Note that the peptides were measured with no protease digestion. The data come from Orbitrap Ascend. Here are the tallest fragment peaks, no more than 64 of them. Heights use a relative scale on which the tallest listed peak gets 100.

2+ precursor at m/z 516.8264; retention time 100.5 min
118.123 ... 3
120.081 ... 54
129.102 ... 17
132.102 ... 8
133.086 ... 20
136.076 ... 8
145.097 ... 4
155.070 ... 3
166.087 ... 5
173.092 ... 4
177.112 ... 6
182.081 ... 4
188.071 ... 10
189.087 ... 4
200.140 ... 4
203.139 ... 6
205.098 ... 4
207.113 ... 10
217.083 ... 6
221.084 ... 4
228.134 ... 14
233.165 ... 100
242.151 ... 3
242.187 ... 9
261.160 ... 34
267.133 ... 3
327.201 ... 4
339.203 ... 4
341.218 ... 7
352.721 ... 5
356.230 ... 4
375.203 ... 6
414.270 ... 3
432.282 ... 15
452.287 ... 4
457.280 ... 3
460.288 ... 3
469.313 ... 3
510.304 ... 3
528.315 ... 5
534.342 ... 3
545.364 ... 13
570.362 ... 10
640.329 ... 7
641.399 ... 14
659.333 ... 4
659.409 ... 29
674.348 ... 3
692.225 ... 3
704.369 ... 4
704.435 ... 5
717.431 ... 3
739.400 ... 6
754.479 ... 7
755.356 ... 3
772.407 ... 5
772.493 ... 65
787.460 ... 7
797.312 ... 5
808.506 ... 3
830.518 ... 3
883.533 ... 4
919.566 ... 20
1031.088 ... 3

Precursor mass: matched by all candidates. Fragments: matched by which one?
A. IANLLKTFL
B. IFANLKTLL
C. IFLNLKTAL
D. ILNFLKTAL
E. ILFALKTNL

(C)
Matching b and y ions: 4 for A, 5 for B, 10 for C, 8 for D and 4 for E.

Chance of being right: 99%
Fragment ions: immonium F at 120.081, y1 at 132.102, internal TA-CO at 145.097, internal TA at 173.092, internal LN-CO at 200.140, y2 at 203.139, internal LN at 228.134, a2 at 233.165, internal LK at 242.187, b2 at 261.160, internal LNL at 341.218, b3-H2O at 356.230, internal FLN at 375.203, y4-H2O at 414.270, y4 at 432.282, internal NLKT at 457.280, y8^2 at 460.288, internal LNLK at 469.313, y5 at 545.364, y6-H2O at 641.399, y6 at 659.409, y7-H2O at 754.479, y7 at 772.493, b7 at 830.518, b8-H2O at 883.533, y8 at 919.566